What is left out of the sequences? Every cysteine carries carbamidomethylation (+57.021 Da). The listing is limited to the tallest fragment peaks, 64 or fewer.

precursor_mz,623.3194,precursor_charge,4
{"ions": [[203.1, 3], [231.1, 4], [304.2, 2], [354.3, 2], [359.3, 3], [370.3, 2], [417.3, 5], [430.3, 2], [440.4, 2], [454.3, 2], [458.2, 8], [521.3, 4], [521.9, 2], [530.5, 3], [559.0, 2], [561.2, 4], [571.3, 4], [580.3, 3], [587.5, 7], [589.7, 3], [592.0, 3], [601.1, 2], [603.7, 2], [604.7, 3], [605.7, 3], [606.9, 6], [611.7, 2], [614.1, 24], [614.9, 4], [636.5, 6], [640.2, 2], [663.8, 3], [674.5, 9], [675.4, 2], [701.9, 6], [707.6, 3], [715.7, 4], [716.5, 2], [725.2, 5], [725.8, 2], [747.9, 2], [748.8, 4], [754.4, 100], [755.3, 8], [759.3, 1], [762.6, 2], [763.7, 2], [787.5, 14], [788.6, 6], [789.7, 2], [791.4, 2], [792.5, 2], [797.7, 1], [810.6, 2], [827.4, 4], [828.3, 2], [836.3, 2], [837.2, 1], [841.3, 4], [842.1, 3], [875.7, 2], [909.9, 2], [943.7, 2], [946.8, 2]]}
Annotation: 636.5 -> y5; 754.4 -> y21+++; 231.1 -> b2 +TE; 203.1 -> a2
Rank 1: TESANAVHPLEMYLGGIAPQHVR
Confidence: high
Molecular formula: C109H172N32O33S | Calculated mass: 2489.2485 Da | Share of listed intensity explained: 34% | Cleavages seen: 2 of 22 | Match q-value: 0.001 | Protein's organism: Trypanosoma brucei | Residues the ladder does not order: T1-E2, S3-A18, P19-R23

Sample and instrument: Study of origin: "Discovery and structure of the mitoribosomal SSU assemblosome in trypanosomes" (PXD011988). The sample analysed here came from Trypanosoma brucei brucei TREU927. Sample conditions: strain: TREU927; material: affinity-purified mitoribosomal small subunit assembly intermediate. Protein cleavage by trypsin. Instrument: LTQ Orbitrap Elite. MS2 resolution: low (0.5 m/z tolerance).